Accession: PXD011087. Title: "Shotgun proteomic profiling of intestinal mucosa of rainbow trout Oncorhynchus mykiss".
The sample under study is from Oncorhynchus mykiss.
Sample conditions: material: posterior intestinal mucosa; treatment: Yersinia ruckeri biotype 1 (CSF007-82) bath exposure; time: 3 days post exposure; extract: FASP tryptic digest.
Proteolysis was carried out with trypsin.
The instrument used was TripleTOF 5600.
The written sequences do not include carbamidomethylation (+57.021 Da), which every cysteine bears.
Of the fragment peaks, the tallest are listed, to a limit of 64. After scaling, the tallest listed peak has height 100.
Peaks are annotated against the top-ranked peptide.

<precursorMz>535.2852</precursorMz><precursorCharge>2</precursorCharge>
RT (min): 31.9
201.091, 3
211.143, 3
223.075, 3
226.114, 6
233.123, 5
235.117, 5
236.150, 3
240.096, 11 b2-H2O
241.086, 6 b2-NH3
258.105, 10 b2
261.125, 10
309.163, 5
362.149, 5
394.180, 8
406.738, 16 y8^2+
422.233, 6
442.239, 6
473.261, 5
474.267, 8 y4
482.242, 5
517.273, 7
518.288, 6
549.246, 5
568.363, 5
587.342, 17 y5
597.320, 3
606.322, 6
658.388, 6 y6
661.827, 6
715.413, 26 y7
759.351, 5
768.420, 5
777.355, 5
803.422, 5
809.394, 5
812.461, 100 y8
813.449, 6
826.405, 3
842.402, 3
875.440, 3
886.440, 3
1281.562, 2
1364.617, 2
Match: EQPGALEVAR
Estimated confidence: confident, 99%
Not ruled out: none
Elemental formula: C45H76N14O16
Monoisotopic mass: 1068.5564 Da
Precursor error: -0.5 ppm
Explained intensity: 55%
Neutral mass: 1068.556 Da